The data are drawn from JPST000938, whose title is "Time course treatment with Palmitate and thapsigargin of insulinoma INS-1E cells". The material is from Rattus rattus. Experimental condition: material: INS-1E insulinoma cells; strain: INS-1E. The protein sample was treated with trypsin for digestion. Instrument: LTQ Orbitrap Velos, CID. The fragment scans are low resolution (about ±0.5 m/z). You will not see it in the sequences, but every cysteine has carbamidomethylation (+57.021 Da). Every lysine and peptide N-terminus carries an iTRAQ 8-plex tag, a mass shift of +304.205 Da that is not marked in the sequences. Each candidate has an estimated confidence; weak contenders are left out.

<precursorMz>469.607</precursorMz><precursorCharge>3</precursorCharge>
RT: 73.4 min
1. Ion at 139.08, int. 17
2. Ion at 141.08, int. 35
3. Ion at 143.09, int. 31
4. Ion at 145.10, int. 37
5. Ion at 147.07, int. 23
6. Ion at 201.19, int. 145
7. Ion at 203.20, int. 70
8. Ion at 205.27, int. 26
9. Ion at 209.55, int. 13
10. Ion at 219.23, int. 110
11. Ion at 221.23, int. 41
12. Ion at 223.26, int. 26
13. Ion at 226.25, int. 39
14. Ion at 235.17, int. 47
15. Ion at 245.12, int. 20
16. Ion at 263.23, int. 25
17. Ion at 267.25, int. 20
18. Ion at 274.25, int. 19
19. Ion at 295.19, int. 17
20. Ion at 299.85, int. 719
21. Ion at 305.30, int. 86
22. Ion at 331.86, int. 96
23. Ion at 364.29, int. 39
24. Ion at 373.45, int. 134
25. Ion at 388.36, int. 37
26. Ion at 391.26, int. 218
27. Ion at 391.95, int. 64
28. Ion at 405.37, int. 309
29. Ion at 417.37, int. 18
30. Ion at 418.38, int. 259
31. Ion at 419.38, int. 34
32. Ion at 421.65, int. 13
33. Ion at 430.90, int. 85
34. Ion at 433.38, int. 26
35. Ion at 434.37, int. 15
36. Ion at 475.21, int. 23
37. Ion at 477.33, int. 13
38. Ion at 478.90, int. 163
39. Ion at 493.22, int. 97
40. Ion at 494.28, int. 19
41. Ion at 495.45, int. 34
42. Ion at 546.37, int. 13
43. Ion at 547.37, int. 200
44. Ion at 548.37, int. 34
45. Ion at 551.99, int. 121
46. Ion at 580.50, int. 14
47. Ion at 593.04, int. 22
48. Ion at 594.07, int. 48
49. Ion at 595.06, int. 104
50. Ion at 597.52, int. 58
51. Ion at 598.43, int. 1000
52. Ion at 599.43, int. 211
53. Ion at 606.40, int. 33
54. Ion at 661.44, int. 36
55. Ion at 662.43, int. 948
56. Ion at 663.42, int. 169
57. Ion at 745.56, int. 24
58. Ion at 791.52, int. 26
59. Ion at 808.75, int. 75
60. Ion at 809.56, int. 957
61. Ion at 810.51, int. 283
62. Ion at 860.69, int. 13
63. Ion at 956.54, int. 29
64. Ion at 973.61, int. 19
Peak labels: [(226.25, "y3 2+ +IYR"), (598.43, "y4 +F"), (299.85, "y4 2+"), (745.56, "y5 +F"), (373.45, "y5 2+"), (495.45, "y7 2+ +FP"), (418.38, "b1 +I"), (662.43, "b3 +FP"), (331.86, "b3 2+"), (809.56, "b4 +F"), (405.37, "b4 2+"), (956.54, "b5 +F"), (478.90, "b5 2+"), (433.38, "y3-H2O"), (547.37, "b2-H2O"), (791.52, "b4-H2O"), (419.38, "b1 M+1"), (548.37, "b2-H2O M+1"), (599.43, "y4 M+1"), (663.42, "b3 M+1"), (810.51, "b4 M+1")]
Plausible peptides:
1) IFPFFIYR (95%)
Modified residues: only the fixed ones
Matched intensity: 74%
Backbone bonds with an ion: 4 of 7